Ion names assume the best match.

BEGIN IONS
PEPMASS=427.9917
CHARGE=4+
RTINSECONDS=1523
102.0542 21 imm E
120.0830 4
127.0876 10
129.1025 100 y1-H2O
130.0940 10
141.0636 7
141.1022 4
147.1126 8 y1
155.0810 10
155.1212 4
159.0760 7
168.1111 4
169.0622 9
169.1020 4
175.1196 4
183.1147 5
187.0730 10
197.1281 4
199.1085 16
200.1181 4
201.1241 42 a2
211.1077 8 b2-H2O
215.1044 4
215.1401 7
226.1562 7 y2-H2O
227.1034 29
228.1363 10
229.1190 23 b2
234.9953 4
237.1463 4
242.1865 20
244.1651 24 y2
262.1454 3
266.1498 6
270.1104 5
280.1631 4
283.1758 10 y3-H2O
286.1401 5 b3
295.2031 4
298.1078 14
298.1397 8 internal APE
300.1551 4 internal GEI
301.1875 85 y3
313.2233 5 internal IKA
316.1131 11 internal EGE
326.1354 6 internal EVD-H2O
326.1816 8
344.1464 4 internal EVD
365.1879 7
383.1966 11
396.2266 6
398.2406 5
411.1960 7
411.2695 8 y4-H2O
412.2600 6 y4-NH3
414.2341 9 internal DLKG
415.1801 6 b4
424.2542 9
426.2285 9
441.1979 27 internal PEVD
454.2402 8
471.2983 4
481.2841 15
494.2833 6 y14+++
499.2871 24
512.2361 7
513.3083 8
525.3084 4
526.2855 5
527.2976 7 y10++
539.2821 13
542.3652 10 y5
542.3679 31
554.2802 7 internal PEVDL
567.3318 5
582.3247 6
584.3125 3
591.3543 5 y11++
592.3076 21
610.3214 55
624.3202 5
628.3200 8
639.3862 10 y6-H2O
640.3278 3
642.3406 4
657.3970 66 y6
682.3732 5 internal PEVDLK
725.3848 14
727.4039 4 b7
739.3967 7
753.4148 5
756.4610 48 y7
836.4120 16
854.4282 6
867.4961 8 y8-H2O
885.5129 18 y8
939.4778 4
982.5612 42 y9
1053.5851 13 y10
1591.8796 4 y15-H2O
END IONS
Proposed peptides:
- VEGEIKAPEVDLKGPK (0.99)
Elemental formula: C76H129N19O25
Intensity explained: 54%
Backbone bonds with an ion: 13 of 15
Neutral mass: 1707.938 Da

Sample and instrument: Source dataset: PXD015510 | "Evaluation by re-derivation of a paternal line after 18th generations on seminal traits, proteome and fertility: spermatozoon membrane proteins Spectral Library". The sample under study is from Oryctolagus cuniculus cuniculus. Experimental condition: strain: paternal line R; material: spermatozoa. enzyme=trypsin. Data were collected on TripleTOF 5600.